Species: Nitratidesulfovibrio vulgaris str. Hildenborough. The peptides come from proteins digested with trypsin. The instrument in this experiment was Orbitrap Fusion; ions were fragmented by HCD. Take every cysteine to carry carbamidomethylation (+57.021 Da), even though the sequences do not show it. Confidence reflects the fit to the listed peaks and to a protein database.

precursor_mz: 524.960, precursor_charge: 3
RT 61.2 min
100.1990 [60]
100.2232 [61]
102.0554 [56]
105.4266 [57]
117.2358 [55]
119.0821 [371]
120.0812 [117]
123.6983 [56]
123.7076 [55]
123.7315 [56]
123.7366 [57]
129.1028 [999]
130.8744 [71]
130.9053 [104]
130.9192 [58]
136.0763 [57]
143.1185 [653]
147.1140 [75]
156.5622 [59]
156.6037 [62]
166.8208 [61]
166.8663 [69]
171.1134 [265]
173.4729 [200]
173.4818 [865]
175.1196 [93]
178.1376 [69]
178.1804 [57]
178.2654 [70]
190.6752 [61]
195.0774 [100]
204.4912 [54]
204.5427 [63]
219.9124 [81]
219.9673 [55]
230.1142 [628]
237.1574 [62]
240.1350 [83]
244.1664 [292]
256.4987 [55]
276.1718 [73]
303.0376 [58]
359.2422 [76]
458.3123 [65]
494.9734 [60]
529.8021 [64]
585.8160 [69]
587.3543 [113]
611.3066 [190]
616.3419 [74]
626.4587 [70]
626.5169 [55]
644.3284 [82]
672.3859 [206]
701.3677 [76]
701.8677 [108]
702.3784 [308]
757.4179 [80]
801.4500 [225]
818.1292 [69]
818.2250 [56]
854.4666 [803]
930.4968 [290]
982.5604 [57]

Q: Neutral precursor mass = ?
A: 1571.858 Da; that is (m/z − 1.00728) times 3.

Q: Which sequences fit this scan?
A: TQITFKPIEAEAPK
ID confidence: 0.99

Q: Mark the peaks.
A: 129.10 y1-H2O, 854.47 y8, 230.11 b2, 702.38 b6-NH3, 244.17 y2, 672.39 y12++, 611.31 internal PIEAEA, 120.08 imm. F, 644.33 y6, 757.42 y7, 147.11 y1, 529.80 b9++, 982.56 y9, 102.06 imm. E
Probably mixed in: AVVDEKEVDEVIAR [z=3] - 171.11 b2, 175.12 y1, 359.24 y3, 458.31 y4, 587.35 y5, 801.45 y7, 930.50 y8